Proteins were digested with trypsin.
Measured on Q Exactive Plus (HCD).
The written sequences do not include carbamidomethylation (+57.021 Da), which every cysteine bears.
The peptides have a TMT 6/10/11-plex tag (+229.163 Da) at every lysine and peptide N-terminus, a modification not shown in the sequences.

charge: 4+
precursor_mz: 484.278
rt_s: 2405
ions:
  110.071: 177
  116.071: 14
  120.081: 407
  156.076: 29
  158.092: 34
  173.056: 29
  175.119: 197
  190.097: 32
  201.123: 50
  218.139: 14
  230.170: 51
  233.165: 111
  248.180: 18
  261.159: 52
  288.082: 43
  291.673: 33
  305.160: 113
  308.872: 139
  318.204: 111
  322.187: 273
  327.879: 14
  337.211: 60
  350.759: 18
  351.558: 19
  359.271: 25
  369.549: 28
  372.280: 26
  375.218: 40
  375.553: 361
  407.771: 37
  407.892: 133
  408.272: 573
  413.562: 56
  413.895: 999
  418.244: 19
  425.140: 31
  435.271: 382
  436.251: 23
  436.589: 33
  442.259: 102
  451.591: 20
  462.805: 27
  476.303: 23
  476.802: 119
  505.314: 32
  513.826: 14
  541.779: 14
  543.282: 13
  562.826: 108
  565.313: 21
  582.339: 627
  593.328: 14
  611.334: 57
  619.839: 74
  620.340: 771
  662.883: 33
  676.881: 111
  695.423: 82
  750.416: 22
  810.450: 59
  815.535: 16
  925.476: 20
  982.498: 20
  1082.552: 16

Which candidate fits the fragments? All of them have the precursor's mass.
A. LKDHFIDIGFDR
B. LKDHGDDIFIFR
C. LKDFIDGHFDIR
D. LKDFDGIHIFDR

Candidate B. Ion matches (b and y): 7 for A, 24 for B, 4 for C and 4 for D.

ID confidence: 99%
Explained peaks: immonium H = 110.07, immonium F = 120.08, y1-NH3 = 158.09, int GD = 173.06, y1 = 175.12, y3 2+ = 218.14, intact tag = 230.17, int IF-CO = 233.17, int IF = 261.16, int GDD = 288.08, y4 2+ = 291.67, y2-NH3 = 305.16, b4 3+ = 318.20, y2 = 322.19, b5 3+ = 337.21, b2 2+ = 350.76, b6 3+ = 375.55, b3 2+ = 408.27, b7 3+ = 413.90, y3-NH3 = 418.24, int DHGD = 425.14, y3 = 435.27, b8 3+ = 451.59, b4 2+ = 476.80, b5 2+ = 505.31, b6 2+ = 562.83, y4-NH3 = 565.31, y4 = 582.34, b7-H2O 2+ = 611.33, b7 2+ = 620.34, b8 2+ = 676.88, y5 = 695.42, b9 2+ = 750.42, y6 = 810.45, b3 = 815.54, y7 = 925.48, y8 = 982.50